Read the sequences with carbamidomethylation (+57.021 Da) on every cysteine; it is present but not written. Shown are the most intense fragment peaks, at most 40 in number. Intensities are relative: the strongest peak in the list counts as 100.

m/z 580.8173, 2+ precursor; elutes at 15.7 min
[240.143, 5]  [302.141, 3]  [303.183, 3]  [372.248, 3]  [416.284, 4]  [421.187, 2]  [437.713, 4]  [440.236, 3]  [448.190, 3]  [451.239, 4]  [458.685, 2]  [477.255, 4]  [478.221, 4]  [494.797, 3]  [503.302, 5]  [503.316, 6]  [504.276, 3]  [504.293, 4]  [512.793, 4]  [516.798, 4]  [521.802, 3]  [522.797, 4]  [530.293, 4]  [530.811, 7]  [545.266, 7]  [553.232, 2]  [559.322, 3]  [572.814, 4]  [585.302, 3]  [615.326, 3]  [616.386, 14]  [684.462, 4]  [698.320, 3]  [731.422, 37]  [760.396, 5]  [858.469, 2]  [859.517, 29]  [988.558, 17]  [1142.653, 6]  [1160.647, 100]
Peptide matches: {"TAEKDLSIQR": "very strong, 99%"}
Molecular formula: C48H85N15O18
Monoisotopic mass: 1159.6197 Da
Share of listed intensity explained: 66%
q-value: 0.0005
Residues the ladder does not order: T1-A2, S7-I8, Q9-R10
Peak labels:
y2 303.18
y4 503.30
y5 616.39
y6 731.42
y7 859.52
y8 988.56
b3 302.14
b5 545.27
b8 858.47
precursor 1160.65

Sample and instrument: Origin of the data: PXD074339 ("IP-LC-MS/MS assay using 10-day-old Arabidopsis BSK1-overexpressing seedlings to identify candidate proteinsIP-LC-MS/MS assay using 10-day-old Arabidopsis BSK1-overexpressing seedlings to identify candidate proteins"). Sample species: Arabidopsis thaliana. Conditions of this sample: material: seedlings; time: 10 days; extract: anti-GFP immunoprecipitation. Enzyme: trypsin. Acquired on timsTOF Pro with CID.